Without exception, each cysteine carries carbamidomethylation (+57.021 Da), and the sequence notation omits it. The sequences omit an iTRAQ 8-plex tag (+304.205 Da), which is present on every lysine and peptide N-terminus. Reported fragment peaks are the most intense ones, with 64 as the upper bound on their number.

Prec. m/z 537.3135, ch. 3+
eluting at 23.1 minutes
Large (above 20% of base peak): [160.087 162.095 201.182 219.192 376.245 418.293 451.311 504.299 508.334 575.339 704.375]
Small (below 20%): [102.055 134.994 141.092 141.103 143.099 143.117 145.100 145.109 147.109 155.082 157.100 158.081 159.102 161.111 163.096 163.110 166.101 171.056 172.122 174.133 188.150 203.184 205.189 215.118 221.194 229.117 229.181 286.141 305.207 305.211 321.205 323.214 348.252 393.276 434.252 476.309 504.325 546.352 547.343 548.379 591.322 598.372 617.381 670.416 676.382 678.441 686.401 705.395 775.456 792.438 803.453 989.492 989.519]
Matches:
1. AQAEVEGLGK, very high
Calculated mass: 1608.9296 Da
Precursor error: -6.8 ppm
Matched intensity: 39%
Species: Mus musculus
Measured neutral mass: 1608.919 Da
Peak assignments: 451.311 is y1, 508.334 is y2, 678.441 is y4, 376.245 is b1, 504.299 is b2, 575.339 is b3, 704.375 is b4, 803.453 is b5, 989.519 is b7, 348.252 is a1, 476.309 is a2, 547.343 is a3, 676.382 is a4, 775.456 is a5, 305.211 is tag ion

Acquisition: Sample species: Mus musculus. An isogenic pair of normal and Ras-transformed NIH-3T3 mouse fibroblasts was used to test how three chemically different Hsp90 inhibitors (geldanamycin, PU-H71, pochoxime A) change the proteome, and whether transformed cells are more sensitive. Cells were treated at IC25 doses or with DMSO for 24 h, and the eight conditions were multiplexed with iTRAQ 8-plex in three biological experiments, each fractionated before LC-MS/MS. Cell pellets after 24 h inhibitor or DMSO treatment; tryptic digestion, iTRAQ 8-plex labelling, peptide fractionation, LC-MS/MS on TripleTOF 5600, quantification with ProteinPilot. Sample details: material: cultured fibroblast cells; time: 24 h treatment; medium: DMEM with 10% fetal bovine serum; mixed in run: normal NIH-3T3 and Ras-transformed NIH-3T3 cells treated with vehicle (DMSO), geldanamycin, PU-H71 or pochoxime A. Protease for the digest: trypsin. These spectra were measured on TripleTOF 5600.